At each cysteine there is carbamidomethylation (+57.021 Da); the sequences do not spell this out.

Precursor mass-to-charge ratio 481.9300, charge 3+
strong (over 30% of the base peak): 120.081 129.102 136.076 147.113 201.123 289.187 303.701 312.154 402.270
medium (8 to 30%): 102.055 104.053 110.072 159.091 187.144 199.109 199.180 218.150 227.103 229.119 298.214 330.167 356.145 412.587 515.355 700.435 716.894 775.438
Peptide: DLTIPEEMLLAAK - confident, 99%
Chemical formula: C64H110N14O21S | Monoisotopic mass: 1442.7691 Da | Precursor error: -0.6 ppm | Matched intensity: 66% | Bonds covered: 8 of 12 | Protein: HPr kinase/phosphorylase (hprK, Q9ZA56) | Species: Streptococcus mutans
Annotated peaks:
a2: 201.123
y4: 402.270
y1: 147.113
b3-H2O: 312.154
y1-H2O: 129.102
y3: 289.187
PE internal: 227.103
Imm-E: 102.055
b2: 229.119
PEE internal: 356.145
y5: 515.355
PE-CO internal: 199.109
Imm-M: 104.053
y7: 775.438
y2: 218.150
LLA internal: 298.214
b3: 330.167

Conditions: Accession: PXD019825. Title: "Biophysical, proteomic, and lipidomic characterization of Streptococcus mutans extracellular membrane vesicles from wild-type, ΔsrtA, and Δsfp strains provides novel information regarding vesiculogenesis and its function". This one is from Streptococcus mutans serotype C. Peptides were generated by digestion with trypsin. MS/MS acquired on Q Exactive HF.